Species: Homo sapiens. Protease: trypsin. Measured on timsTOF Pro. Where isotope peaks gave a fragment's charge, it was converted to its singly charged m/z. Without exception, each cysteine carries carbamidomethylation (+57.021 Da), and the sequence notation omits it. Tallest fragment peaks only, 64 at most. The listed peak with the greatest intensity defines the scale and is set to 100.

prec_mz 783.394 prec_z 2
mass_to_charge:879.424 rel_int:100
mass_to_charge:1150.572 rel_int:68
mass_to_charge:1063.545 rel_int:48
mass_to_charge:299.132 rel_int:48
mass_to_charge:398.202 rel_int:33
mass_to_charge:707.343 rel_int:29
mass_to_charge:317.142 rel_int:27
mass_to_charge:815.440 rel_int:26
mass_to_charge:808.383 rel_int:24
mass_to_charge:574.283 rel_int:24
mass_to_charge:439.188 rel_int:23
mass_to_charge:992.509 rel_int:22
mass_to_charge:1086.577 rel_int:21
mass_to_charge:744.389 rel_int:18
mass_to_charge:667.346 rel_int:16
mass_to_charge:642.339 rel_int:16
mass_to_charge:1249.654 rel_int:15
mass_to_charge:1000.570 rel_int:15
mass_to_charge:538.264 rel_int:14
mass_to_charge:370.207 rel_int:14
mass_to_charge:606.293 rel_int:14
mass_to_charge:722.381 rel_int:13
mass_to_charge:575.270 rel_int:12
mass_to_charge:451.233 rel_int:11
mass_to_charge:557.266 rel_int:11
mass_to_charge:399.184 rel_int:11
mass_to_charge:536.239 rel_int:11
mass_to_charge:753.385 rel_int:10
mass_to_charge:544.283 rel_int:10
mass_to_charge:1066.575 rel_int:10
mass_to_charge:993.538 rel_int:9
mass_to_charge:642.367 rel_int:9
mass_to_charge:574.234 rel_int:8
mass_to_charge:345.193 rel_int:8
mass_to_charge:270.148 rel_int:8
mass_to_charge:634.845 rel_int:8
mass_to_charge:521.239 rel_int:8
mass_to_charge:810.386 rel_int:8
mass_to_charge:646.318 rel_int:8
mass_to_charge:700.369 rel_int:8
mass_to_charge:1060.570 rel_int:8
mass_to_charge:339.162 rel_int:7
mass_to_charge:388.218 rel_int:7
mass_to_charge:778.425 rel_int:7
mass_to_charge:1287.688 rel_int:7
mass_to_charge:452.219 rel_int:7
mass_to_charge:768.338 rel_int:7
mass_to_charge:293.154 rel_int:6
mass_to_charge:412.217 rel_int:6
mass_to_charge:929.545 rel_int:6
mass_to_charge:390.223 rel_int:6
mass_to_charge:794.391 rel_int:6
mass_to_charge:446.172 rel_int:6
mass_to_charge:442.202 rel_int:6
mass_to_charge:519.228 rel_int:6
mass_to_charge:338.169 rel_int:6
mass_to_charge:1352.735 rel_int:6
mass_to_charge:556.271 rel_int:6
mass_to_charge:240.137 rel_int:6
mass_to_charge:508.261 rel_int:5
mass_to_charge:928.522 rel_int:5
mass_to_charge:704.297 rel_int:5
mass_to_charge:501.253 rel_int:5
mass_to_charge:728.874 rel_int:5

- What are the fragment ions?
  b3-H2O+ at 299.132, b3+ at 317.142, y4-H2O+ at 370.207, y4+ at 388.218, b4-H2O+ at 398.202, b4-NH3+ at 399.184, b6-H2O+ at 556.271, b6-NH3+ at 557.266, b6+ at 574.283, y6+ at 606.293, y14-NH3++ at 667.346, y7+ at 707.343, y8-CH4SO+ at 744.389, y8+ at 808.383, y9+ at 879.424, y10+ at 992.509, y11+ at 1063.545, y12-CH4SO+ at 1086.577, y12+ at 1150.572, y13+ at 1249.654

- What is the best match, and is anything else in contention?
  1. SQTVSAIATTAM[Oxidation]GSPK, probability 0.99

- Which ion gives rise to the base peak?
  That peak, m/z 879.424, is y9+: the last 9 residues (ATTAMGSPK), charge 1+.